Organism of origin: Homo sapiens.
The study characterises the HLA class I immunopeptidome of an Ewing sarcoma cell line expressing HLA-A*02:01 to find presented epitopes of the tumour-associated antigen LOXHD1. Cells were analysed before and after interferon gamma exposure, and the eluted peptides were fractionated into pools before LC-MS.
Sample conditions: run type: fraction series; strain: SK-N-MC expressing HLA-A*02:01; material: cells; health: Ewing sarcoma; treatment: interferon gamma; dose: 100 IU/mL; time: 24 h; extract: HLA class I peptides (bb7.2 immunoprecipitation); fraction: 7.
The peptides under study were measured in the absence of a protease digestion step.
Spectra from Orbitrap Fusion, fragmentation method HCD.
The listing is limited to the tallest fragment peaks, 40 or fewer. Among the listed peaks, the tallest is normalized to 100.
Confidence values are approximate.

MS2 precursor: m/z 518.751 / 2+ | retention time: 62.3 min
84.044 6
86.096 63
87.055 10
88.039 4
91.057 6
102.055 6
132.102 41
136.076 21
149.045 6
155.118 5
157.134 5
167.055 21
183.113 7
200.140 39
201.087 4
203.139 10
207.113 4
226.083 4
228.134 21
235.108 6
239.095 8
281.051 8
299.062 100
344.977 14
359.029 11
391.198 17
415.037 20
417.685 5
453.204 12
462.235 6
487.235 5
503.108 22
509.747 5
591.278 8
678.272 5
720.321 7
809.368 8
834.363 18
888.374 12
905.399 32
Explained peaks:
y1 +I: 132.10
y2 +A: 203.14
y7: 809.37
b2 +NL: 228.13
b3 +Y: 391.20
b4 +A: 462.24
b5 +E: 591.28
b6 +E: 720.32
b7 +N: 834.36
b8 +A: 905.40
b8-NH3: 888.37
a1: 87.06
a2: 200.14
precursor-H2O^2: 509.75
int(AE): 201.09
int(YA-CO): 207.11
int(YA): 235.11
immonium E-H2O: 84.04
immonium L/I: 86.10
immonium E: 102.06
immonium Y: 136.08
Leading candidate: NLYAEENAI
ID confidence: confident, 99%
PTMs: none
Monoisotopic mass: 1035.4873 Da
Matched intensity: 56%
Backbone bonds with an ion: 7 of 8
Protein match: Tumor susceptibility gene 101 protein (TSG101, Q99816)
Protein positions: 330-338
Taxon: Homo sapiens
Measured neutral mass: 1035.487 Da
Residues whose order the peaks leave open: N1-L2